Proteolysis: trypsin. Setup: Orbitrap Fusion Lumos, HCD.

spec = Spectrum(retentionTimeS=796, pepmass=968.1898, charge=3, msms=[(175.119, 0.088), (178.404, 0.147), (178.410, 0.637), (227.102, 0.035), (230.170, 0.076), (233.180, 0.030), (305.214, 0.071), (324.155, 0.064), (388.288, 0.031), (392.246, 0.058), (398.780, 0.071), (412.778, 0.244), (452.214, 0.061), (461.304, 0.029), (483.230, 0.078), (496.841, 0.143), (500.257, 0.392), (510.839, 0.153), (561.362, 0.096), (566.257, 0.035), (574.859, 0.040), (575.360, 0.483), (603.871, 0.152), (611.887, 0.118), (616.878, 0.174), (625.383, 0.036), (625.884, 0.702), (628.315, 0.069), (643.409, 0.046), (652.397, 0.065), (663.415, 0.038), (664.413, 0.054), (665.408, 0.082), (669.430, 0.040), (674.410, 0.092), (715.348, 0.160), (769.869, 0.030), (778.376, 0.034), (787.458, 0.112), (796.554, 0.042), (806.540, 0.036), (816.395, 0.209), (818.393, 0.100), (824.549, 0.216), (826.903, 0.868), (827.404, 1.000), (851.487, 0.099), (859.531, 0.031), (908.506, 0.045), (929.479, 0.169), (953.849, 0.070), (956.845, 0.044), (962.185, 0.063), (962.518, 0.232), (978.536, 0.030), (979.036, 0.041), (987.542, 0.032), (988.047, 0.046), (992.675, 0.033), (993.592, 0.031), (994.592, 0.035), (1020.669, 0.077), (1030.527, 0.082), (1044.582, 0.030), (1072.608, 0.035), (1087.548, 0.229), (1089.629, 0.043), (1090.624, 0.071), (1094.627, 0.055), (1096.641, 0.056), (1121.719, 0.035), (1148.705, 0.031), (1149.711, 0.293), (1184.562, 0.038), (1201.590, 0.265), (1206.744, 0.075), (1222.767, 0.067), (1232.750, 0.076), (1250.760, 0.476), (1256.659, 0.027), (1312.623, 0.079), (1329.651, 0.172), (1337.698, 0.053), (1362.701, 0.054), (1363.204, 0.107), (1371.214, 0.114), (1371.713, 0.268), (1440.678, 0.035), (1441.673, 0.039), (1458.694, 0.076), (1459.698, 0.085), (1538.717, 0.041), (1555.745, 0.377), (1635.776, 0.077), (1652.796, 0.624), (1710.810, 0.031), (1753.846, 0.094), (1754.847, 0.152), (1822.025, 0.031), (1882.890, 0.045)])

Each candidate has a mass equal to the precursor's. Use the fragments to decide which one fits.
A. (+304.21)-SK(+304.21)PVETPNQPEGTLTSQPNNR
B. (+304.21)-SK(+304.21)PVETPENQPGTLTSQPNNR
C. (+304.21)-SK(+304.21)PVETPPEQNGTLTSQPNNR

Option C: (+304.21)-SK(+304.21)PVETPPEQNGTLTSQPNNR.

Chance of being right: 0.99
Annotated peaks:
m/z 175.119: y1
m/z 500.257: y4
m/z 628.315: y5
m/z 715.348: y6
m/z 816.395: y7
m/z 929.479: y8
m/z 1030.527: y9
m/z 1087.548: y10
m/z 1201.590: y11
m/z 1329.651: y12
m/z 1458.694: y13
m/z 1555.745: y14
m/z 778.376: y14++
m/z 1652.796: y15
m/z 826.903: y15++
m/z 1753.846: y16
m/z 1882.890: y17
m/z 392.246: b1
m/z 824.549: b2
m/z 412.778: b2++
m/z 461.304: b3++
m/z 1020.669: b4
m/z 510.839: b4++
m/z 1149.711: b5
m/z 575.360: b5++
m/z 1250.760: b6
m/z 625.884: b6++
m/z 674.410: b7++
m/z 787.458: b9++
m/z 851.487: b10++
m/z 908.506: b11++
m/z 987.542: b13++
m/z 483.230: y4-NH3
m/z 1184.562: y11-NH3
m/z 1312.623: y12-NH3
m/z 1440.678: y13-H2O
m/z 1441.673: y13-NH3
m/z 1538.717: y14-NH3
m/z 769.869: y14-NH3++
m/z 1635.776: y15-NH3
m/z 818.393: y15-NH3++
m/z 806.540: b2-H2O
m/z 1232.750: b6-H2O
m/z 616.878: b6-H2O++
m/z 665.408: b7-H2O++
m/z 978.536: b13-H2O++
m/z 979.036: b13-NH3++
m/z 796.554: a2
m/z 992.675: a4
m/z 1121.719: a5
m/z 1222.767: a6
m/z 962.185: precursor-H2O+++
m/z 962.518: precursor-NH3+++
m/z 227.102: internal PE
m/z 324.155: internal PPE
m/z 452.214: internal PPEQ
m/z 566.257: internal PPEQN
m/z 305.214: cleaved tag
m/z 827.404: y15++ 13C
m/z 988.047: b13++ 13C
m/z 1459.698: y13 13C
m/z 1754.847: y16 13C